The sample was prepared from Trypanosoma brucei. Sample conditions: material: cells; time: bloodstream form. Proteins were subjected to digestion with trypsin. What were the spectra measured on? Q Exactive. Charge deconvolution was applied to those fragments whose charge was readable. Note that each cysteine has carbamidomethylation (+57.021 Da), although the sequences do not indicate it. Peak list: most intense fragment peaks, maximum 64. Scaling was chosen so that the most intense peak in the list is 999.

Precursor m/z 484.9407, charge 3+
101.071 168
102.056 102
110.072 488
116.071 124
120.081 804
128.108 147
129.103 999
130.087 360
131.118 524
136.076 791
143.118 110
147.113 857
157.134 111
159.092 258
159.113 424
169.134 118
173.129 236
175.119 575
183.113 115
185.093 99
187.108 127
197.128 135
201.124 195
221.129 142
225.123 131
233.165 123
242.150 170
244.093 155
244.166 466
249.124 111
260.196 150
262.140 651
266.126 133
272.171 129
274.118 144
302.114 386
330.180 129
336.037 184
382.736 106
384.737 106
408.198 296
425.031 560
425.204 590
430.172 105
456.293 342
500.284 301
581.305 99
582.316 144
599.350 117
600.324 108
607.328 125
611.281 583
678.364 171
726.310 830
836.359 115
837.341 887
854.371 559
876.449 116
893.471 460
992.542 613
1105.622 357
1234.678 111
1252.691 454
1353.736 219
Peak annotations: 175.119 is y1 +R; 272.171 is y2 +P; 600.324 is y5 +DRG; 893.471 is y8 +HGV; 992.542 is y9 +V; 1105.622 is y10 +I; 1252.691 is y11 +F; 1353.736 is y12 +T; 201.124 is b2 +VT; 582.316 is y5-H2O; 876.449 is y8-NH3; 1234.678 is y11-H2O; 183.113 is b2-H2O; 330.180 is b3-H2O; 173.129 is a2; 110.072 is H immonium; 120.081 is F immonium
Hits:
  VTFIVHGVDRGPR	high
Formula: C65H105N21O17
Calculated mass: 1451.7997 Da
Error: +0.4 ppm
Intensity explained: 27%
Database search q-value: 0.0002
Source protein: Acetyl-CoA carboxylase, putative (Tb08.10K10.720, Q57YR7)
Protein positions: 1125-1137
Species: Trypanosoma brucei
Measured neutral mass: 1451.800 Da